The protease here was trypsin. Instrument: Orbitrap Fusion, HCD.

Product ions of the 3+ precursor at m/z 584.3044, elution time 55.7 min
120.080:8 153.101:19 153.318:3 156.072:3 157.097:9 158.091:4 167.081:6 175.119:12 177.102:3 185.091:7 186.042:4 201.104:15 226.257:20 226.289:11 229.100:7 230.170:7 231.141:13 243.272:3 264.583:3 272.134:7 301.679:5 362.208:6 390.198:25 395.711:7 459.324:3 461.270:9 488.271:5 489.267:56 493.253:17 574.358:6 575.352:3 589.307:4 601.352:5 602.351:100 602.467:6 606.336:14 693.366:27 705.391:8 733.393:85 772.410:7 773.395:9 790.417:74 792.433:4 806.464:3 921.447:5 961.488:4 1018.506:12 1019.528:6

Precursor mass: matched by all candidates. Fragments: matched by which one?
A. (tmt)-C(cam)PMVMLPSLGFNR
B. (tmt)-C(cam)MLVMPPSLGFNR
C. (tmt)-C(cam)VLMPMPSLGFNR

Answer: C, (tmt)-C(cam)VLMPMPSLGFNR.

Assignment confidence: 0.99
Matched peaks:
b3 602.351
b4 733.393
y7 790.417
b2 489.267
y6 693.366
b1 390.198
y4 493.253
internal MP-CO 201.104
y5 606.336
y9 1018.506
y1 175.119
internal PS-CO 157.097
a2 461.270
y7-NH3 773.395
imm. F 120.080
a4 705.391
y7++ 395.711
y7-H2O 772.410
cleaved tag 230.170
internal MP 229.100
y2-NH3 272.134
internal PS 185.091
a3 574.358
a1 362.208
internal PS-H2O 167.081
y8 921.447
y5-NH3 589.307
b6 961.488
y1-NH3 158.091